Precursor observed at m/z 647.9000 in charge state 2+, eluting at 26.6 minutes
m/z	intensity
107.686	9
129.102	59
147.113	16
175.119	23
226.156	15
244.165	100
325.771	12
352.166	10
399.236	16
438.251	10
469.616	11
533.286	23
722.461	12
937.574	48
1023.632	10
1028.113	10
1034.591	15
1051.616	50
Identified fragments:
- 147.113: y_1 +K
- 244.165: y_2 +P
- 399.236: b_3 +RLE
- 722.461: b_6 +PII
- 937.574: b_8 +SK
- 1051.616: b_9 +N
- 129.102: y_1-H2O
- 226.156: y_2-H2O
- 1034.591: b_9-NH3
- 1023.632: a_9
Proposed sequence: RLEPIISKNPK
Confidence: strong
Next best: nothing close
PTMs: none
Molecular formula: C58H103N17O16
Error: +6.6 ppm
Bond coverage: 5 of 10
Protein match: Aldehyde oxidase (AOX1, Q06278)
Protein positions: 1109-1119
Organism: Homo sapiens

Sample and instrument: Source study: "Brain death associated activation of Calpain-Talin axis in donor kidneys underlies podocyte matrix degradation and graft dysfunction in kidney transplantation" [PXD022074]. Source organism: Homo sapiens. Sample conditions: run type: fraction series; material: kidney cortex biopsy, pooled; fraction: gel slice 06. Proteolysis was carried out with trypsin. Tandem mass spectra were obtained on Q Exactive HF.